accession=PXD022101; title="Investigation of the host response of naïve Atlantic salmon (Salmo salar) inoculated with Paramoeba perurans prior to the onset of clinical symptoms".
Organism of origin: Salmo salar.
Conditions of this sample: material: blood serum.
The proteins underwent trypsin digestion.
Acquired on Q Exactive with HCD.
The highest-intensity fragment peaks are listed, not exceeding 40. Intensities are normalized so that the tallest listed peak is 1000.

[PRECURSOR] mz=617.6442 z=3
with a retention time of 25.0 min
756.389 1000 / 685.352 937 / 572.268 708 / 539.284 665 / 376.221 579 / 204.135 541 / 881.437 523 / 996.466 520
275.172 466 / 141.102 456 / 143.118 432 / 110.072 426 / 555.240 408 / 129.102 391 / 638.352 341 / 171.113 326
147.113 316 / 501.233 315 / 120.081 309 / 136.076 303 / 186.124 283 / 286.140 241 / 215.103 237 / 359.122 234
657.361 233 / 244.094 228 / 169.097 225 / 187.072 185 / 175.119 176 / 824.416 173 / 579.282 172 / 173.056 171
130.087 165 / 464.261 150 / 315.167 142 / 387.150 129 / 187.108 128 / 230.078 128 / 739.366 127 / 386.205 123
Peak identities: y1-H2O = 129.10; y1-NH3 = 130.09; Imm-Y = 136.08; internal-AV-CO = 143.12; y1 = 147.11; internal-AV = 171.11; internal-DG = 173.06; b1 = 186.12; internal-AD = 187.07; y2-NH3 = 187.11; y2 = 204.14; internal-VD = 215.10; internal-DGG = 230.08; internal-GGE = 244.09; y3 = 275.17; internal-AVD = 286.14; b2 = 315.17; internal-DGGE = 359.12; y4 = 376.22; b3 = 386.21; internal-EADA = 387.15; b4 = 501.23; y5 = 539.28; b5-NH3 = 555.24; b5 = 572.27; y6 = 638.35; a6 = 657.36; b6 = 685.35; b7-NH3 = 739.37; b7 = 756.39; y8 = 824.42; y9 = 881.44; y10 = 996.47
Putative IDs:
- [Carbamidomethyl]-KEADAIAVDGGEVYTAGK (0.65)
- K[Carbamidomethyl]EADAIAVDGGEVYTAGK (0.25)
Localization is not certain.
Observed mass: 1849.911 Da